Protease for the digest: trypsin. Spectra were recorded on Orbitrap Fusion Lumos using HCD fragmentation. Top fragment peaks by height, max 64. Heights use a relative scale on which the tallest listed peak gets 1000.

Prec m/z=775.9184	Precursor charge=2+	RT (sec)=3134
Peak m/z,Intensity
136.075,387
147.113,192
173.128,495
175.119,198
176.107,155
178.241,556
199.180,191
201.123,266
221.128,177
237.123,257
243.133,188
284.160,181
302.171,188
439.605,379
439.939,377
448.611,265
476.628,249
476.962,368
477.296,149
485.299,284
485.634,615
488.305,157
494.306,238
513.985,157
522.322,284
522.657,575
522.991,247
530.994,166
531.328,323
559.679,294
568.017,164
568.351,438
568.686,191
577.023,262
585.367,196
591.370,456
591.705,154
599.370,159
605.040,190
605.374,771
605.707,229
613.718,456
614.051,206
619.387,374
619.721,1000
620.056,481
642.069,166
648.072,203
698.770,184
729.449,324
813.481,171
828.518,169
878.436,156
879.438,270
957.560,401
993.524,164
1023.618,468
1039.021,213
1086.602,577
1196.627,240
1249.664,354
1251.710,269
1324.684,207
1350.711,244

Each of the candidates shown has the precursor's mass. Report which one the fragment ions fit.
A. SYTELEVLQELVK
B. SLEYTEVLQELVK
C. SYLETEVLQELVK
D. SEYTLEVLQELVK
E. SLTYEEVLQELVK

(E)

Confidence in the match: 99%
Peaks accounted for:
- 1086.60: y9
- 173.13: a2
- 957.56: y8
- 136.08: imm(Y)
- 1249.66: y10
- 729.45: y6
- 201.12: b2
- 1350.71: y11
- 147.11: y1
- 302.17: b3
- 284.16: b3-H2O
- 828.52: y7
- 488.31: y4